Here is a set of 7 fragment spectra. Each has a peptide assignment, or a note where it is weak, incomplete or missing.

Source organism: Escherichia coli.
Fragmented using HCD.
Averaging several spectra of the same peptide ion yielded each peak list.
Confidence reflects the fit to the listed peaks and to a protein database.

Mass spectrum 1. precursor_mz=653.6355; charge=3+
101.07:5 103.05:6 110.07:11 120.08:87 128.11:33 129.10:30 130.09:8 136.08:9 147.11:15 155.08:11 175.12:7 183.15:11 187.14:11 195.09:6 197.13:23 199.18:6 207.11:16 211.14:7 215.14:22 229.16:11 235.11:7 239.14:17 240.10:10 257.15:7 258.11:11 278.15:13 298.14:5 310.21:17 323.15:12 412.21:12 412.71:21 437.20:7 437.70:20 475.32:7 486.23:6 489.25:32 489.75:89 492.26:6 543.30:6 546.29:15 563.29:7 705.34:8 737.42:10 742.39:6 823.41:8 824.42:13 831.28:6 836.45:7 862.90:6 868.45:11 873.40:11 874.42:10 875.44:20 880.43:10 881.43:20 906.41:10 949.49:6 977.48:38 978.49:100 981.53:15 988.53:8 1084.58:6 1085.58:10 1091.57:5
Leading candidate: FSDFDHNDPFFDSLKK
Assignment confidence: probable
Fragment ions:
101.07 5 none
103.05 6 none
110.07 11 immonium H
120.08 87 immonium F
128.11 33 none
129.10 30 y1-H2O
130.09 8 y1-NH3
136.08 9 none
147.11 15 y1
155.08 11 none
175.12 7 none
183.15 11 none
187.14 11 none
195.09 6 none
197.13 23 none
199.18 6 none
207.11 16 a2
211.14 7 none
215.14 22 none
229.16 11 none
235.11 7 b2
239.14 17 none
240.10 10 none
257.15 7 none
258.11 11 none
278.15 13 none
298.14 5 none
310.21 17 none
323.15 12 none
412.21 12 none
412.71 21 none
437.20 7 none
437.70 20 none
475.32 7 y4
486.23 6 none
489.25 32 none
489.75 89 none
492.26 6 none
543.30 6 none
546.29 15 none
563.29 7 none
705.34 8 none
737.42 10 y6
742.39 6 none
823.41 8 none
824.42 13 none
831.28 6 none
836.45 7 none
862.90 6 y14^2
868.45 11 none
873.40 11 none
874.42 10 none
875.44 20 none
880.43 10 none
881.43 20 none
906.41 10 y15^2
949.49 6 none
977.48 38 none
978.49 100 none
981.53 15 y8
988.53 8 none
1084.58 6 none
1085.58 10 none
1091.57 5 none

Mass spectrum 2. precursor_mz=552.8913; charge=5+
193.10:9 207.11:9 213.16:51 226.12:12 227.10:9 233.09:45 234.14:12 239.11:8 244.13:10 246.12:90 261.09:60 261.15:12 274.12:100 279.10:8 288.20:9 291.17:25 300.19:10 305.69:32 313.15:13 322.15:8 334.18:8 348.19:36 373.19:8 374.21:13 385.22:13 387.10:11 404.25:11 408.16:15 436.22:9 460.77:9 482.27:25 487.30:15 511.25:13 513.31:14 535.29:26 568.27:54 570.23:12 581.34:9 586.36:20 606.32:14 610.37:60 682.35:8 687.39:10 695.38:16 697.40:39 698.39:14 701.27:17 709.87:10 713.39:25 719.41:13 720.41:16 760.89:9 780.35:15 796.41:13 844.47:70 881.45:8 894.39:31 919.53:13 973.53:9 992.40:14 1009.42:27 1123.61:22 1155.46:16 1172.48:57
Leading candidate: ETLRVNADGTLATTGHPEALGSALTHK
Assignment confidence: possible
Fragment ions:
193.10 9 none
207.11 9 none
213.16 51 none
226.12 12 none
227.10 9 none
233.09 45 none
234.14 12 none
239.11 8 none
244.13 10 none
246.12 90 none
261.09 60 none
261.15 12 none
274.12 100 none
279.10 8 none
288.20 9 none
291.17 25 none
300.19 10 none
305.69 32 none
313.15 13 none
322.15 8 none
334.18 8 none
348.19 36 b6-H2O^2
373.19 8 none
374.21 13 none
385.22 13 y3
387.10 11 none
404.25 11 none
408.16 15 none
436.22 9 none
460.77 9 none
482.27 25 b4-H2O
487.30 15 none
511.25 13 none
513.31 14 none
535.29 26 none
568.27 54 none
570.23 12 none
581.34 9 b5-H2O
586.36 20 none
606.32 14 none
610.37 60 none
682.35 8 none
687.39 10 none
695.38 16 b6-H2O
697.40 39 none
698.39 14 none
701.27 17 none
709.87 10 y14^2
713.39 25 b6
719.41 13 none
720.41 16 none
760.89 9 none
780.35 15 none
796.41 13 none
844.47 70 none
881.45 8 b8-H2O
894.39 31 none
919.53 13 none
973.53 9 none
992.40 14 none
1009.42 27 none
1123.61 22 y11
1155.46 16 none
1172.48 57 none

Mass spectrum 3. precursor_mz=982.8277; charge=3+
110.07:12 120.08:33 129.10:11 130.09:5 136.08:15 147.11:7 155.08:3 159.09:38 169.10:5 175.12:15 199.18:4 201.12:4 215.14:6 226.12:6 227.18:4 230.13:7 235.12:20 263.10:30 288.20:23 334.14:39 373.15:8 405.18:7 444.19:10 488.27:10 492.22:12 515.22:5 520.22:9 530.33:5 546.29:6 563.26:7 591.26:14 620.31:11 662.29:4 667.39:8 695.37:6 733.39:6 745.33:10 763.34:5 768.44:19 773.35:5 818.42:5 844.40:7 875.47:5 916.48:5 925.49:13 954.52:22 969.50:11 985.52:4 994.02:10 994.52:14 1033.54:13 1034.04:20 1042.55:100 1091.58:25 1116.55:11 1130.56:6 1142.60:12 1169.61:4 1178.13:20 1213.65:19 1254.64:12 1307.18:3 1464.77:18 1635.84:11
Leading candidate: FDAWAATVPHTIGN[Deamidated]PLYHWTHLELR
Assignment confidence: confident
Fragment ions:
110.07 12 immonium H
120.08 33 immonium F
129.10 11 none
130.09 5 none
136.08 15 immonium Y
147.11 7 none
155.08 3 none
159.09 38 immonium W
169.10 5 none
175.12 15 y1
199.18 4 none
201.12 4 TV internal
215.14 6 TI internal
226.12 6 none
227.18 4 none
230.13 7 none
235.12 20 PH internal
263.10 30 b2
288.20 23 y2
334.14 39 b3
373.15 8 DAW internal
405.18 7 none
444.19 10 DAWA internal
488.27 10 none
492.22 12 a4
515.22 5 none
520.22 9 b4
530.33 5 y4
546.29 6 y8^2
563.26 7 a5
591.26 14 b5
620.31 11 none
662.29 4 b6
667.39 8 y5
695.37 6 none
733.39 6 none
745.33 10 b7-H2O
763.34 5 b7
768.44 19 y6
773.35 5 none
818.42 5 none
844.40 7 b8-H2O
875.47 5 none
916.48 5 none
925.49 13 none
954.52 22 y7
969.50 11 none
985.52 4 none
994.02 10 none
994.52 14 y16^2
1033.54 13 none
1034.04 20 y17-H2O^2
1042.55 100 none
1091.58 25 y8
1116.55 11 none
1130.56 6 none
1142.60 12 none
1169.61 4 y20-H2O^2
1178.13 20 none
1213.65 19 none
1254.64 12 y9
1307.18 3 y22^2
1464.77 18 y11
1635.84 11 none

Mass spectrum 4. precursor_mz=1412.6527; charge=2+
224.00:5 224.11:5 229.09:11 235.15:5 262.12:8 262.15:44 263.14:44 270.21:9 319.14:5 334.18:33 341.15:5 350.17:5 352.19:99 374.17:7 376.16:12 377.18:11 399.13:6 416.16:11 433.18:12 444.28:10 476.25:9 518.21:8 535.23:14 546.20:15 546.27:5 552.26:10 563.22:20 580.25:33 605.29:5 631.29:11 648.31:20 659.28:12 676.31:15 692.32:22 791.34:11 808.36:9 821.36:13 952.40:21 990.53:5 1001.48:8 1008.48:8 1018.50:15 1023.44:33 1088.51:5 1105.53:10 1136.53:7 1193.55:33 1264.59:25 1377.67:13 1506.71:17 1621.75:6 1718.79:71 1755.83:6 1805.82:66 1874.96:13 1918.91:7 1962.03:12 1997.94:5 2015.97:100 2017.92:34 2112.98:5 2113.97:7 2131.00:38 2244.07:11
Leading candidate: GFNN[Deamidated]FIDPISPDELAGLAMESEVDSR
Assignment confidence: probable
Could also be: GFN[Deamidated]NFIDPISPDELAGLAMESEVDSR (unlikely)
Fragment ions (first sequence):
224.00 5 none
224.11 5 none
229.09 11 none
235.15 5 none
262.12 8 FN internal
262.15 44 y2
263.14 44 none
270.21 9 none
319.14 5 b3
334.18 33 none
341.15 5 none
350.17 5 none
352.19 99 none
374.17 7 none
376.16 12 none
377.18 11 y3
399.13 6 none
416.16 11 b4-H2O
433.18 12 none
444.28 10 none
476.25 9 y4
518.21 8 none
535.23 14 none
546.20 15 none
546.27 5 none
552.26 10 none
563.22 20 b5-H2O
580.25 33 none
605.29 5 y5
631.29 11 none
648.31 20 none
659.28 12 none
676.31 15 b6-H2O
692.32 22 y6
791.34 11 b7-H2O
808.36 9 none
821.36 13 y7
952.40 21 y8
990.53 5 none
1001.48 8 b9-H2O
1008.48 8 y19^2
1018.50 15 none
1023.44 33 y9
1088.51 5 b10-H2O
1105.53 10 none
1136.53 7 y10
1193.55 33 y11
1264.59 25 y12
1377.67 13 y13
1506.71 17 y14
1621.75 6 y15
1718.79 71 y16
1755.83 6 none
1805.82 66 y17
1874.96 13 none
1918.91 7 y18
1962.03 12 none
1997.94 5 y19-H2O
2015.97 100 y19
2017.92 34 none
2112.98 5 y20-H2O
2113.97 7 y20-NH3
2131.00 38 y20
2244.07 11 y21

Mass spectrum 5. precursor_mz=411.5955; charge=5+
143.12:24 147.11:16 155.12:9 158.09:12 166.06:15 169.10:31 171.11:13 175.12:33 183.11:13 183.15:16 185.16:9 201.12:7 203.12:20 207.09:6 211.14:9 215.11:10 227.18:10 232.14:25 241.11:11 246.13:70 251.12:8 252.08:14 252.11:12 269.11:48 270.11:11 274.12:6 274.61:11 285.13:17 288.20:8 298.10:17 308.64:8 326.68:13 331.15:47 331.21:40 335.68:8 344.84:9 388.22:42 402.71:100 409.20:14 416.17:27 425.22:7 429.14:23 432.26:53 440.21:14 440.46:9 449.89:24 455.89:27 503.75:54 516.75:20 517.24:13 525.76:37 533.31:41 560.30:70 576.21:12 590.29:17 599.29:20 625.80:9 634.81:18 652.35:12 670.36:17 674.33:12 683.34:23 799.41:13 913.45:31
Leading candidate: FMHC[Carbamidomethyl]LPAFHNEHTTVGR
Assignment confidence: confident
Fragment ions:
143.12 24 none
147.11 16 none
155.12 9 none
158.09 12 y1-NH3
166.06 15 none
169.10 31 none
171.11 13 none
175.12 33 y1
183.11 13 none
183.15 16 none
185.16 9 none
201.12 7 none
203.12 20 none
207.09 6 none
211.14 9 none
215.11 10 y2-NH3
227.18 10 none
232.14 25 y2
241.11 11 none
246.13 70 none
251.12 8 a2
252.08 14 none
252.11 12 none
269.11 48 none
270.11 11 none
274.12 6 none
274.61 11 none
285.13 17 none
288.20 8 none
298.10 17 none
308.64 8 none
326.68 13 y6-H2O^2
331.15 47 none
331.21 40 y3
335.68 8 y6^2
344.84 9 none
388.22 42 none
402.71 100 none
409.20 14 none
416.17 27 b3
425.22 7 none
429.14 23 MHC[Carbamidomethyl] internal
432.26 53 y4
440.21 14 none
440.46 9 none
449.89 24 none
455.89 27 y12^3
503.75 54 none
516.75 20 y9-H2O^2
517.24 13 y9-NH3^2
525.76 37 y9^2
533.31 41 y5
560.30 70 none
576.21 12 b4
590.29 17 y10-H2O^2
599.29 20 y10^2
625.80 9 y11-H2O^2
634.81 18 y11^2
652.35 12 y6-H2O
670.36 17 y6
674.33 12 y12-H2O^2
683.34 23 y12^2
799.41 13 y7
913.45 31 y8

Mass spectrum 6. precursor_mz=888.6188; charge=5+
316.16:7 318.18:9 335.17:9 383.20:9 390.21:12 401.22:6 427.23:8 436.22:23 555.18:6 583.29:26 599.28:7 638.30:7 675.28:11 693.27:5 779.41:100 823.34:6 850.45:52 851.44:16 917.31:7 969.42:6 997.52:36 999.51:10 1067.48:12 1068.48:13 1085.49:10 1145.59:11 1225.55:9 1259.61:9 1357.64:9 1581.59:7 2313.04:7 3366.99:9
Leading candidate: GFIENMFFVSANPWVSFTSFDLNVANMDNFFAPVFTMGK
Assignment confidence: possible
Fragment ions:
316.16 7 FAP internal
318.18 9 b3
335.17 9 y3
383.20 9 PWV internal
390.21 12 y7^2
401.22 6 none
427.23 8 none
436.22 23 y4
555.18 6 none
583.29 26 y5
599.28 7 none
638.30 7 none
675.28 11 b6-NH3
693.27 5 none
779.41 100 y7
823.34 6 none
850.45 52 y8
851.44 16 y8 iso1
917.31 7 none
969.42 6 b8-NH3
997.52 36 y9
999.51 10 none
1067.48 12 none
1068.48 13 b9-NH3
1085.49 10 b9
1145.59 11 none
1225.55 9 b11-H2O
1259.61 9 none
1357.64 9 b12
1581.59 7 none
2313.04 7 none
3366.99 9 none

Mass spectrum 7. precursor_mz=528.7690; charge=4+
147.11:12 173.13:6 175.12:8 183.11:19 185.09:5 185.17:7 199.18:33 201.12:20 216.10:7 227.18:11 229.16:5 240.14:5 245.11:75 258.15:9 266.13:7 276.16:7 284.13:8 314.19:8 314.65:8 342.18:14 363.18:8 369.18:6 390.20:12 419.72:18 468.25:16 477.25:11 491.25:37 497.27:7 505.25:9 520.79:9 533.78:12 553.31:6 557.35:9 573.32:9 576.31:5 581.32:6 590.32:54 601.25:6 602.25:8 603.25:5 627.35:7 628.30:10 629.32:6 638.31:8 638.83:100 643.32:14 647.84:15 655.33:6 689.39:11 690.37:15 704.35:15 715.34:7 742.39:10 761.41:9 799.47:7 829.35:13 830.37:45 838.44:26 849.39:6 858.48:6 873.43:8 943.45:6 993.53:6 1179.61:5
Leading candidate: E[Glu->pyro-Glu]VGTFAHRLPADM[Oxidation]VVTNEK
Assignment confidence: confident
Fragment ions:
147.11 12 y1
173.13 6 none
175.12 8 none
183.11 19 a2
185.09 5 none
185.17 7 none
199.18 33 none
201.12 20 none
216.10 7 none
227.18 11 none
229.16 5 none
240.14 5 a3
245.11 75 none
258.15 9 y2-H2O
266.13 7 none
276.16 7 y2
284.13 8 PAD internal
314.19 8 none
314.65 8 none
342.18 14 none
363.18 8 none
369.18 6 b4
390.20 12 y3
419.72 18 none
468.25 16 none
477.25 11 none
491.25 37 y4
497.27 7 b9^2
505.25 9 none
520.79 9 none
533.78 12 none
553.31 6 none
557.35 9 none
573.32 9 none
576.31 5 none
581.32 6 b11^2
590.32 54 y5
601.25 6 none
602.25 8 none
603.25 5 none
627.35 7 none
628.30 10 none
629.32 6 none
638.31 8 none
638.83 100 b12^2
643.32 14 none
647.84 15 none
655.33 6 none
689.39 11 y6
690.37 15 none
704.35 15 none
715.34 7 none
742.39 10 none
761.41 9 none
799.47 7 none
829.35 13 none
830.37 45 none
838.44 26 none
849.39 6 none
858.48 6 none
873.43 8 none
943.45 6 none
993.53 6 b9
1179.61 5 none